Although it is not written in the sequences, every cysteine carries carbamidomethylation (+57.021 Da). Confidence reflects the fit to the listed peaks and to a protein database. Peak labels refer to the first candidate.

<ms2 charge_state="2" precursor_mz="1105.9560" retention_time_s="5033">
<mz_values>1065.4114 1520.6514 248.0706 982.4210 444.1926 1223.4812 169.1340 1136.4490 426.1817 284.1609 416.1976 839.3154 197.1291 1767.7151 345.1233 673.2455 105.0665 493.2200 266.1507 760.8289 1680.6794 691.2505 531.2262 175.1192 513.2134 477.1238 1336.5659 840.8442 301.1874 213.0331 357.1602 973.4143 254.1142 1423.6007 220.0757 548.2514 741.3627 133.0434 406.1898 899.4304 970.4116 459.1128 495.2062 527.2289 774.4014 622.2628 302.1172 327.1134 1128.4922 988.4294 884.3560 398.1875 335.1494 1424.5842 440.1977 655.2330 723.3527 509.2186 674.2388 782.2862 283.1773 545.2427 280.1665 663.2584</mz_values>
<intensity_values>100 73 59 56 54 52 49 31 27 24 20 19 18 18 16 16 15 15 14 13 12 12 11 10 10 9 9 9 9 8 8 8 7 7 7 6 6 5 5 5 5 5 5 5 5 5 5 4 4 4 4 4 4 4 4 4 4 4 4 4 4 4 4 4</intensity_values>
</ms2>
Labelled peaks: [(175.1192, "y1"), (335.1494, "y2"), (406.1898, "y3"), (493.2200, "y4"), (622.2628, "y5"), (782.2862, "y6"), (839.3154, "y7"), (1065.4114, "y9"), (1136.4490, "y10"), (1223.4812, "y11"), (1336.5659, "y12"), (1423.6007, "y13"), (1520.6514, "y14"), (760.8289, "y14(2+)"), (1680.6794, "y15"), (840.8442, "y15(2+)"), (1767.7151, "y16"), (884.3560, "y16(2+)"), (982.4210, "y18(2+)"), (248.0706, "b2"), (345.1233, "b3"), (444.1926, "b4"), (531.2262, "b5"), (691.2505, "b6"), (988.4294, "b9"), (973.4143, "y18-H2O(2+)"), (327.1134, "b3-H2O"), (426.1817, "b4-H2O"), (513.2134, "b5-H2O"), (673.2455, "b6-H2O"), (970.4116, "b9-H2O"), (1128.4922, "b11-H2O"), (220.0757, "a2"), (416.1976, "a4"), (663.2584, "a6"), (169.1340, "internal-PV-CO"), (197.1291, "internal-PV"), (266.1507, "internal-PVS-H2O"), (284.1609, "internal-PVS"), (357.1602, "internal-CPV"), (133.0434, "imm(C(cam))")]
Suggested sequence: SCPVSCPSLSAPEGCESACR [99%]
Monoisotopic mass: 2209.8861 Da
Intensity explained: 87%
Organism: Homo sapiens

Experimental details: Origin (species): Homo sapiens. Sample conditions: material: colorectal tissue, microdissected cells (FFPE); clinical group: adenoma. Ions fragmented via HCD.